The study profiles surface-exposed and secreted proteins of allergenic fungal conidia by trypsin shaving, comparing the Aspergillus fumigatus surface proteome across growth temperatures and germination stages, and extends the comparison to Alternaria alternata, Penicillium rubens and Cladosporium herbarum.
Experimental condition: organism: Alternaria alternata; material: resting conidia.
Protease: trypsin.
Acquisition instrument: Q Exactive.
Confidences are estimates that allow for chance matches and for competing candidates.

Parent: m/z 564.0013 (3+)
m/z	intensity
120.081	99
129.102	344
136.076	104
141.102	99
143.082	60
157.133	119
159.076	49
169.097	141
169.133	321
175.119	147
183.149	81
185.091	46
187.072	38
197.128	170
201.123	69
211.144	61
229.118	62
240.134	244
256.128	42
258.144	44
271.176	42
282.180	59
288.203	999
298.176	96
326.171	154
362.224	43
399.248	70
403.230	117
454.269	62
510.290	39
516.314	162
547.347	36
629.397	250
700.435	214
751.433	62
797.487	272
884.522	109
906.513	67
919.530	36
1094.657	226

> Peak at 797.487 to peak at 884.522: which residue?
The peaks are 87.035 apart, matching serine (S) with residue mass 87.032.

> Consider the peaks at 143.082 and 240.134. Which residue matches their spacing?
Peak-to-peak difference 97.052; matches proline (P), residue mass 97.053.

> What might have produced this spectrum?
AAPVEKPLSPALIDLR
Match probability: 99%

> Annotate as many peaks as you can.
AP-CO internal = 141.10, b2+ = 143.08, AP internal = 169.10, PV-CO internal = 169.13, y1+ = 175.12, PL-CO internal = 183.15, SP internal = 185.09, PV internal = 197.13, LS internal = 201.12, PL internal = 211.14, VE internal = 229.12, b3+ = 240.13, SPA internal = 256.13, EK internal = 258.14, y2-NH3+ = 271.18, PAL internal = 282.18, y2+ = 288.20, PLS internal = 298.18, PVE internal = 326.17, y7++ = 399.25, y3+ = 403.23, PVEK internal = 454.27, PALID internal = 510.29, y4+ = 516.31, y5+ = 629.40, y6+ = 700.44, y7+ = 797.49, y8+ = 884.52, y10+ = 1094.66

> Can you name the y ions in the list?
y1, y2, y3, y4, y5, y6, y7, y8 and y10.

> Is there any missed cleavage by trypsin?
Count: 0.